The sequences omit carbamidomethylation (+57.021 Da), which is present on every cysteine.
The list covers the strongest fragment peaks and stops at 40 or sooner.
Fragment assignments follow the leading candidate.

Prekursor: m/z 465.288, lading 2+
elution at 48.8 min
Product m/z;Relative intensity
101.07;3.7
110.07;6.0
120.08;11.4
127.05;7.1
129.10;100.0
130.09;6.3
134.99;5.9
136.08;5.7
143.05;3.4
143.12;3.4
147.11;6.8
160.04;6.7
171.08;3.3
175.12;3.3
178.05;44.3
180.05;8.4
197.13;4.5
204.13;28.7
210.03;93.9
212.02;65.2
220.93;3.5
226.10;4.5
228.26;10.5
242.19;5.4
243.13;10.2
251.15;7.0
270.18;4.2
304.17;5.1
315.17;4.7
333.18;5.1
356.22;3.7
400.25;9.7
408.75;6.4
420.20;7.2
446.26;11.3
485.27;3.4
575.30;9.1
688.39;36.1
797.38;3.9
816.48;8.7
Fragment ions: 147.11 = y1 +K, 204.13 = y2 +G, 333.18 = y3 +E, 446.26 = y4 +L, 575.30 = y5 +E, 688.39 = y6 +L, 816.48 = y7 +K, 408.75 = y7(2+), 242.19 = b2 +LK, 129.10 = y1-H2O, 130.09 = y1-NH3, 315.17 = y3-H2O, 356.22 = internal-LEL
Candidate: LKLELEGK
Reliability: 99%
PTMs: none
Monoisotopic mass: 928.5593 Da
Explained intensity: 40%
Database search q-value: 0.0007
Measured neutral mass: 928.561 Da
Order taken from the database: none

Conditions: Sample origin: Temnothorax nylanderi. Digestion protease: trypsin. Acquired on Q Exactive HF with HCD.